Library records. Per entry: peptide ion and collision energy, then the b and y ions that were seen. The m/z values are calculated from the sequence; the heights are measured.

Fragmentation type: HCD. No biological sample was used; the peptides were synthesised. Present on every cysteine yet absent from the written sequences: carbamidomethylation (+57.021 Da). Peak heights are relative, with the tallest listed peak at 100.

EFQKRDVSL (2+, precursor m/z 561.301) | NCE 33
m/z = 132.1019; i = 30; ion = y1
m/z = 219.1339; i = 73; ion = y2
m/z = 277.1183; i = 16; ion = b2
m/z = 402.7036; i = 31; ion = b6²⁺
m/z = 405.1768; i = 5; ion = b3
m/z = 423.2456; i = 21; ion = y7²⁺
m/z = 452.2378; i = 9; ion = b7²⁺
m/z = 495.7538; i = 69; ion = b8²⁺
m/z = 496.7798; i = 55; ion = y8²⁺
m/z = 589.3304; i = 50; ion = y5
m/z = 689.3729; i = 6; ion = b5
m/z = 717.4254; i = 85; ion = y6
m/z = 804.3999; i = 33; ion = b6
m/z = 845.4839; i = 100; ion = y7
m/z = 903.4683; i = 20; ion = b7
m/z = 990.5003; i = 15; ion = b8
m/z = 992.5524; i = 6; ion = y8

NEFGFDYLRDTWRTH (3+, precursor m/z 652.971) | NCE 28
m/z = 156.0768; i = 2; ion = y1
m/z = 244.0928; i = 34; ion = b2
m/z = 350.6799; i = 1; ion = y5²⁺
m/z = 391.1612; i = 10; ion = b3
m/z = 486.2439; i = 2; ion = y7²⁺
m/z = 542.7859; i = 2; ion = y8²⁺
m/z = 624.3176; i = 13; ion = y9²⁺
m/z = 681.8311; i = 13; ion = y10²⁺
m/z = 700.3525; i = 2; ion = y5
m/z = 755.3653; i = 12; ion = y11²⁺
m/z = 783.8760; i = 74; ion = y12²⁺
m/z = 857.4102; i = 100; ion = y13²⁺
m/z = 921.9315; i = 4; ion = y14²⁺

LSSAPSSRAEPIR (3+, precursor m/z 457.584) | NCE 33
m/z = 175.1190; i = 14; ion = y1
m/z = 201.1234; i = 10; ion = b2
m/z = 385.2558; i = 12; ion = y3
m/z = 414.7379; i = 1; ion = y7²⁺
m/z = 458.2540; i = 5; ion = y8²⁺
m/z = 506.7803; i = 45; ion = y9²⁺
m/z = 542.2989; i = 14; ion = y10²⁺
m/z = 585.3355; i = 2; ion = y5
m/z = 585.8149; i = 91; ion = y11²⁺
m/z = 629.3309; i = 100; ion = y12²⁺
m/z = 1083.5430; i = 2; ion = b11

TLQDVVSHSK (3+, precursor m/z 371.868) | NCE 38
m/z = 147.1128; i = 76; ion = y1
m/z = 215.1390; i = 27; ion = b2
m/z = 234.1448; i = 65; ion = y2
m/z = 371.2037; i = 61; ion = y3
m/z = 458.2358; i = 100; ion = y4
m/z = 557.2930; i = 54; ion = b5
m/z = 656.3614; i = 14; ion = b6
m/z = 771.3995; i = 8; ion = y7

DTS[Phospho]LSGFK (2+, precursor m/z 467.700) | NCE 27
m/z = 147.1128; i = 27; ion = y1
m/z = 217.0819; i = 45; ion = b2
m/z = 294.1812; i = 12; ion = y2
m/z = 351.2027; i = 34; ion = y3
m/z = 384.0803; i = 9; ion = b3
m/z = 438.2347; i = 100; ion = y4
m/z = 551.3188; i = 36; ion = y5
m/z = 718.3171; i = 70; ion = y6

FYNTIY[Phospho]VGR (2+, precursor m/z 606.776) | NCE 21
m/z = 175.1190; i = 5; ion = y1
m/z = 232.1404; i = 6; ion = y2
m/z = 311.1390; i = 61; ion = b2
m/z = 331.2088; i = 10; ion = y3
m/z = 425.1819; i = 31; ion = b3
m/z = 451.7102; i = 26; ion = y7²⁺
m/z = 526.2296; i = 24; ion = b4
m/z = 533.2419; i = 17; ion = y8²⁺
m/z = 574.2385; i = 89; ion = y4
m/z = 639.3137; i = 16; ion = b5
m/z = 687.3226; i = 50; ion = y5
m/z = 788.3702; i = 53; ion = y6
m/z = 882.3433; i = 5; ion = b6
m/z = 902.4131; i = 100; ion = y7
m/z = 981.4117; i = 1; ion = b7
m/z = 1065.4764; i = 5; ion = y8

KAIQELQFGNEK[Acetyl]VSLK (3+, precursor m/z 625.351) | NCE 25
m/z = 147.1128; i = 17; ion = y1
m/z = 260.1969; i = 9; ion = y2
m/z = 285.6659; i = 3; ion = b5²⁺
m/z = 313.2234; i = 11; ion = b3
m/z = 342.2080; i = 16; ion = b6²⁺
m/z = 347.2289; i = 39; ion = y3
m/z = 406.2372; i = 30; ion = b7²⁺
m/z = 430.2478; i = 14; ion = y7²⁺
m/z = 441.2820; i = 10; ion = b4
m/z = 446.2973; i = 22; ion = y4
m/z = 458.7585; i = 15; ion = y8²⁺
m/z = 479.7715; i = 9; ion = b8²⁺
m/z = 508.2822; i = 5; ion = b9²⁺
m/z = 532.2928; i = 51; ion = y9²⁺
m/z = 570.3246; i = 57; ion = b5
m/z = 596.3220; i = 12; ion = y10²⁺
m/z = 616.4028; i = 33; ion = y5
m/z = 629.8250; i = 11; ion = b11²⁺
m/z = 652.8641; i = 3; ion = y11²⁺
m/z = 683.4086; i = 66; ion = b6
m/z = 714.8777; i = 3; ion = b12²⁺
m/z = 745.4454; i = 30; ion = y6
m/z = 764.4119; i = 3; ion = b13²⁺
m/z = 811.4672; i = 100; ion = b7
m/z = 859.4883; i = 49; ion = y7
m/z = 916.5098; i = 88; ion = y8
m/z = 958.5356; i = 19; ion = b8
m/z = 1015.5571; i = 12; ion = b9
m/z = 1063.5782; i = 80; ion = y9
m/z = 1191.6368; i = 11; ion = y10
m/z = 1258.6426; i = 4; ion = b11

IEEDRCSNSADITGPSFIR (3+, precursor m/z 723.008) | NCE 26
m/z = 175.1190; i = 3; ion = y1
m/z = 243.1339; i = 16; ion = b2
m/z = 288.2030; i = 2; ion = y2
m/z = 310.1818; i = 12; ion = y5²⁺
m/z = 338.6925; i = 4; ion = y6²⁺
m/z = 372.1765; i = 2; ion = b3
m/z = 389.2163; i = 7; ion = y7²⁺
m/z = 435.2714; i = 2; ion = y3
m/z = 445.7584; i = 3; ion = y8²⁺
m/z = 502.7087; i = 5; ion = b8²⁺
m/z = 522.3035; i = 3; ion = y4
m/z = 546.2247; i = 11; ion = b9²⁺
m/z = 581.7433; i = 3; ion = b10²⁺
m/z = 619.3562; i = 41; ion = y5
m/z = 639.2568; i = 74; ion = b11²⁺
m/z = 643.3046; i = 2; ion = b5
m/z = 676.3777; i = 82; ion = y6
m/z = 695.7988; i = 9; ion = b12²⁺
m/z = 746.3226; i = 17; ion = b13²⁺
m/z = 774.8334; i = 6; ion = b14²⁺
m/z = 777.4254; i = 100; ion = y7
m/z = 803.3352; i = 2; ion = b6
m/z = 890.3672; i = 1; ion = b7
m/z = 890.5094; i = 13; ion = y8
m/z = 898.4232; i = 2; ion = y16²⁺
m/z = 962.9445; i = 16; ion = y17²⁺
m/z = 1004.4102; i = 7; ion = b8
m/z = 1005.5364; i = 26; ion = y9
m/z = 1027.4658; i = 7; ion = y18²⁺
m/z = 1076.5735; i = 5; ion = y10
m/z = 1091.4423; i = 3; ion = b9
m/z = 1162.4794; i = 6; ion = b10
m/z = 1277.5062; i = 23; ion = b11
m/z = 1390.5903; i = 3; ion = b12

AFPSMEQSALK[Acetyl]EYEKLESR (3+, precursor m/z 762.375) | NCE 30
m/z = 175.1190; i = 6; ion = y1
m/z = 219.1128; i = 13; ion = b2
m/z = 262.1510; i = 13; ion = y2
m/z = 391.1936; i = 4; ion = y3
m/z = 462.7429; i = 4; ion = y7²⁺
m/z = 504.2776; i = 6; ion = y4
m/z = 527.2642; i = 4; ion = y8²⁺
m/z = 612.3170; i = 6; ion = y9²⁺
m/z = 632.3726; i = 6; ion = y5
m/z = 668.8590; i = 6; ion = y10²⁺
m/z = 704.3776; i = 9; ion = y11²⁺
m/z = 747.8936; i = 23; ion = y12²⁺
m/z = 761.4152; i = 6; ion = y6
m/z = 811.9229; i = 26; ion = y13²⁺
m/z = 876.4442; i = 32; ion = y14²⁺
m/z = 924.4785; i = 13; ion = y7
m/z = 941.9644; i = 43; ion = y15²⁺
m/z = 985.4804; i = 60; ion = y16²⁺
m/z = 1034.0068; i = 100; ion = y17²⁺
m/z = 1053.5211; i = 13; ion = y8
m/z = 1223.6266; i = 9; ion = y9
m/z = 1336.7107; i = 4; ion = y10

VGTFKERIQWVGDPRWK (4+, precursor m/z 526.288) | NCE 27
m/z = 293.6766; i = 100; ion = y4²⁺
m/z = 522.2747; i = 1; ion = y8²⁺
m/z = 586.3460; i = 1; ion = y4
m/z = 623.3406; i = 2; ion = b10²⁺
m/z = 668.3585; i = 2; ion = y16³⁺
m/z = 672.8748; i = 2; ion = b11²⁺
m/z = 758.8990; i = 35; ion = b13²⁺

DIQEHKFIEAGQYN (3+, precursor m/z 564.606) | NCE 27
m/z = 133.0608; i = 82; ion = y1
m/z = 229.1183; i = 15; ion = b2
m/z = 296.1241; i = 17; ion = y2
m/z = 357.1768; i = 5; ion = b3
m/z = 449.7245; i = 2; ion = b7²⁺
m/z = 486.2195; i = 3; ion = b4
m/z = 506.2665; i = 5; ion = b8²⁺
m/z = 570.7878; i = 12; ion = b9²⁺
m/z = 606.3064; i = 19; ion = b10²⁺
m/z = 623.2784; i = 5; ion = b5
m/z = 634.8171; i = 27; ion = b11²⁺
m/z = 698.8464; i = 100; ion = b12²⁺
m/z = 780.3781; i = 24; ion = b13²⁺
m/z = 898.4418; i = 4; ion = b7
m/z = 1011.5258; i = 4; ion = b8
m/z = 1140.5684; i = 4; ion = b9
m/z = 1268.6270; i = 2; ion = b11